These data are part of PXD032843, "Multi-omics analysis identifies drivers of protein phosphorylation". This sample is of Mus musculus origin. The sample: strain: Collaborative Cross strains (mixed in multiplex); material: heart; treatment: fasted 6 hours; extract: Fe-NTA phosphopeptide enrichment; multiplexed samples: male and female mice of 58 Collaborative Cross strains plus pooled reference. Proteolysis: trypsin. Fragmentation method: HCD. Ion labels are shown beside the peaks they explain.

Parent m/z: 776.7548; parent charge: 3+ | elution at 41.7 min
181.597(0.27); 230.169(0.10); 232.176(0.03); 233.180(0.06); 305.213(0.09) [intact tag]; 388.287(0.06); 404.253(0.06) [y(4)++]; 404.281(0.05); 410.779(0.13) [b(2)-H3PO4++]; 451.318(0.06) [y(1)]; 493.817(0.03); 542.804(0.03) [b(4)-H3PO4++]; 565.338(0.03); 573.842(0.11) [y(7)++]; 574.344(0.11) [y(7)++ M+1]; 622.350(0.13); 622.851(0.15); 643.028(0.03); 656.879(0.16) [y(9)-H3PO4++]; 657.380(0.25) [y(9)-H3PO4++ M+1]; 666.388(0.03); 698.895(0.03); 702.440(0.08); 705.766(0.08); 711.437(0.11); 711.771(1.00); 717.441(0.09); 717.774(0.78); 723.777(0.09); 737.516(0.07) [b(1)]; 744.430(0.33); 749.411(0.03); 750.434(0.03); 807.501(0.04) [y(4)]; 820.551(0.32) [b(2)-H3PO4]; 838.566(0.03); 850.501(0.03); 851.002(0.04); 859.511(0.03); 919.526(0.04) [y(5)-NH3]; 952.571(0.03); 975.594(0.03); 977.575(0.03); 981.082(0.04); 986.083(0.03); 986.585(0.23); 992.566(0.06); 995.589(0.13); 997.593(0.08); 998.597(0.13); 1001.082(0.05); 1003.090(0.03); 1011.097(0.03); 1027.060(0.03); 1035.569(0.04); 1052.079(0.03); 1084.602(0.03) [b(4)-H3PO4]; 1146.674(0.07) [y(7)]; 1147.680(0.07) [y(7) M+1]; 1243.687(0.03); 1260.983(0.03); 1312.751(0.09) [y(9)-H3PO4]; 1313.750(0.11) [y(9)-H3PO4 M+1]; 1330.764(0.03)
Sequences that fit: {"(tmtpro)-K(tmtpro)T(ph)PS(ph)PIEAERK(tmtpro)": 0.99}
Elemental formula: C78[13C]21H171N19[15N]6O33P2
Calculated mass: 2327.2473 Da
Precursor mass error: -2.0 ppm
Neutral mass: 2327.243 Da